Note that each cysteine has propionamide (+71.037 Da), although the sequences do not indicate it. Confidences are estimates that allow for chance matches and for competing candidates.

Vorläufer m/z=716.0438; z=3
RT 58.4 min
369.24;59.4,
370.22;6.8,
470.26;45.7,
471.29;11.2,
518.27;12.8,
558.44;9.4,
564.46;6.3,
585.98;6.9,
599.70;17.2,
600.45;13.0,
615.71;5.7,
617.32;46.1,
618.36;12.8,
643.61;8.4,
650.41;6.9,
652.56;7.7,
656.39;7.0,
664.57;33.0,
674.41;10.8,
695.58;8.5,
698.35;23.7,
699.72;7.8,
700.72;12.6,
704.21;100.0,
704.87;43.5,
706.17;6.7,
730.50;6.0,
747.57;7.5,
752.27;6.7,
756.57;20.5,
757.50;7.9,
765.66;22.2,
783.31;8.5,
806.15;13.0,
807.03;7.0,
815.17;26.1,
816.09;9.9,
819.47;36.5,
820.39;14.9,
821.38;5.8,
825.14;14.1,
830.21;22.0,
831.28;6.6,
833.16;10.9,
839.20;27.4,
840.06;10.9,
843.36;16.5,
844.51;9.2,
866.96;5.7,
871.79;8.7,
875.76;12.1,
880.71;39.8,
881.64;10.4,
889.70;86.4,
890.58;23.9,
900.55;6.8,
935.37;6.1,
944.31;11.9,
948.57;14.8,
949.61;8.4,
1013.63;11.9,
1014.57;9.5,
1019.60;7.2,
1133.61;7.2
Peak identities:
y3 +PPR 369.24
y4 +T 470.26
y5 +F 617.32
y7 +TT 819.47
y8 +E 948.57
y9 +A 1019.60
y10 +N 1133.61
y12++ +GI 652.56
y15++ +PDI 815.17
b4 518.27
b6 +PD 730.50
b7 +I 843.36
b8 +G 900.55
b9 +I 1013.63
b10++ +N 564.46
b11++ +A 599.70
b12++ +E 664.57
b14++ +TT 765.66
b15++ +F 839.20
b16++ +T 889.70
y10-H2O++ 558.44
b14-H2O++ 756.57
b16-H2O++ 880.71
y3 iso1 370.22
y4 iso1 471.29
y5 iso1 618.36
y7 iso1 820.39
b7 iso1 844.51
y8 iso1 949.61
b9 iso1 1014.57
Proposed peptides:
* IKEFPDIGINAETTFTPPR - 0.99
Mass error: -0.5 ppm
Bond coverage: 11 of 18
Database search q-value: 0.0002
Measured neutral mass: 2145.110 Da

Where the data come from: Experimental condition: run type: fraction series; organism: Methanosaeta and Candidatus Velamenicoccus archaeovorus (enrichment culture); material: cells; medium: methanogenic medium with limonene as carbon source; extract: 10 000 S pellet (10kS cells); fraction: gel slice 04. The digest was prepared with trypsin. Data were collected with CID fragmentation on LTQ Orbitrap Velos. Expect fragment mass errors of up to 0.5 m/z.